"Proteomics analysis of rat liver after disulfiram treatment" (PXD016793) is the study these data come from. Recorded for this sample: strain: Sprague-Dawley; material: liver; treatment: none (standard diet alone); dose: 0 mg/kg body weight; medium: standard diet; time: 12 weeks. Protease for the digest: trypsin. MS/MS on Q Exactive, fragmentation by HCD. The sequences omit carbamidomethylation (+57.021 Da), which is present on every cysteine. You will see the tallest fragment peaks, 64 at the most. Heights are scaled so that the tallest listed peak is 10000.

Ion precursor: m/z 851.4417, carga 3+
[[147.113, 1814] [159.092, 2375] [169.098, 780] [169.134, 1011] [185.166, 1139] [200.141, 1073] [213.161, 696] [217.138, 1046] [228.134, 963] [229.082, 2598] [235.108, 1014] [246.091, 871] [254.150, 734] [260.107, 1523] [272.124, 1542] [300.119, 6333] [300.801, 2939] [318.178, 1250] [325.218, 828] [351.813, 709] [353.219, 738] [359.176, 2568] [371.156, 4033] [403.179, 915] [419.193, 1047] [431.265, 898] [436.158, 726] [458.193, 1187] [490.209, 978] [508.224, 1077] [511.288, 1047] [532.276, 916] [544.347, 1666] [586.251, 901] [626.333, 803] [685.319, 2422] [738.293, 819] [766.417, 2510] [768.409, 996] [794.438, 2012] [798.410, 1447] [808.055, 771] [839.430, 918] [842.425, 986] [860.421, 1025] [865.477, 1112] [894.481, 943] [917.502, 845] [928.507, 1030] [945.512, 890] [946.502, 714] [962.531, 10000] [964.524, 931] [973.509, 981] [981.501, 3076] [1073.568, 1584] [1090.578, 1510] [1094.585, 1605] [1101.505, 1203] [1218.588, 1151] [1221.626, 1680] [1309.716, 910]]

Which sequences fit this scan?
FSWSPVGVLMNIMQPASYLLNGK
Confidence in the match: very high, 99%

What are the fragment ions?
147.113,y1+
159.092,imm W
235.108,b2+
254.150,int. PVG
318.178,y3+
353.219,int. PVGV
359.176,int. LMN
403.179,b3-H2O+
419.193,int. PASY
431.265,y4+
490.209,b4-H2O+
508.224,b4+
532.276,int. PASYL
544.347,y5+
794.438,y7+
842.425,b8-H2O+
860.421,b8+
865.477,y8+
945.512,y9-NH3+
962.531,y9+
973.509,b9+
1073.568,y10-NH3+
1090.578,y10+
1218.588,b11+
1221.626,y11+